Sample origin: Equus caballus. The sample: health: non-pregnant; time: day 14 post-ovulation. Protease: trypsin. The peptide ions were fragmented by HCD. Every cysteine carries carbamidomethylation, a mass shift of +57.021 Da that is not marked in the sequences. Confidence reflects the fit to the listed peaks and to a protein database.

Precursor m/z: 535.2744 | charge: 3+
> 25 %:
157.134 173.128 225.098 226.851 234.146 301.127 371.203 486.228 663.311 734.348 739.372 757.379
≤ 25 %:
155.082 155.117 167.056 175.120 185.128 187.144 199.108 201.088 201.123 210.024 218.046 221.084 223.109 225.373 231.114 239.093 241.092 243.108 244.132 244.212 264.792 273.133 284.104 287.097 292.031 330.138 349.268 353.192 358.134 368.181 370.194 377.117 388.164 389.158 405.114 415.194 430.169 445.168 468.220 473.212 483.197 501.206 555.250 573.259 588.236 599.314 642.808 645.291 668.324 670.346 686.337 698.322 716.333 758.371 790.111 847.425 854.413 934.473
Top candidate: ALKDGGGASLAEYHSK
P(correct): 0.99
PTMs: none | Formula: C69H110N20O24 | Calculated monoisotopic mass: 1602.8002 Da | Mass error: +0.7 ppm | Source protein: Apolipoprotein A-I (APOA1, A0A9L0RR06) | Location: 188-203 | Neutral mass: 1602.801 Da | Specificity: one end was not made by the enzyme
Fragment assignments:
mz,ion
234.146,y2
371.203,y3
663.311,y5
734.348,y6
847.425,y7
934.473,y8
185.128,b2
599.314,b7
670.346,b8
757.379,b9
353.192,y3-H2O
645.291,y5-H2O
716.333,y6-H2O
758.371,y15-NH3++
739.372,b9-H2O
370.194,b9-H2O++
157.134,a2
173.128,internal SL-CO
201.088,internal AE
201.123,internal SL
225.098,internal HS
243.108,internal GGGA
273.133,internal YH-CO
287.097,internal DGGG
301.127,internal YH
388.164,internal YHS
430.169,internal EYH
501.206,internal AEYH